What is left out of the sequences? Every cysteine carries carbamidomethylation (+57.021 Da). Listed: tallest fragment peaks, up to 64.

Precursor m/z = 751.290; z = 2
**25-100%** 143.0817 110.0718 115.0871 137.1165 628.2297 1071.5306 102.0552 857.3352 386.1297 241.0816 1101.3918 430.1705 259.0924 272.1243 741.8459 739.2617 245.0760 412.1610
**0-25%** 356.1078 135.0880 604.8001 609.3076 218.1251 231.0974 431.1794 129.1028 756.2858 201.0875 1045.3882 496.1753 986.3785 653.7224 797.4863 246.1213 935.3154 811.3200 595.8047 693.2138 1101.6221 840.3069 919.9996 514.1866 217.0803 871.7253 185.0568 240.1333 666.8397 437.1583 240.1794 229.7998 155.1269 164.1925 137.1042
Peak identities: 143.0817 (b2); 110.0718 (H immonium); 115.0871 (a2); 628.2297 (y5); 102.0552 (E immonium); 857.3352 (y7); 386.1297 (y3); 241.0816 (int(EE-H2O)); 259.0924 (int(EE)); 272.1243 (b3); 739.2617 (y6-NH3); 245.0760 (int(ED)); 231.0974 (int(ET)); 756.2858 (y6); 201.0875 (int(AE)); 496.1753 (y4-H2O); 986.3785 (y8); 840.3069 (y7-NH3); 514.1866 (y4); 217.0803 (int(ED-CO))
Suggested sequence: AAEEDETQNQHDD
Probability correct: 99%
Modifications: none
Calculated mass: 1500.5601 Da
Matched intensity: 56%
Bond coverage: 8 of 12
Taxon: Homo sapiens
Neutral mass: 1500.565 Da

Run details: The sample comes from Homo sapiens. Sample conditions: material: formalin-fixed paraffin-embedded tumor tissue; clinical group: diffuse large B-cell lymphoma; mixed: patient tumor and super-SILAC cell line standard; extract: tryptic peptides, strong anion exchange fractionation. MS2 fragmentation method: HCD.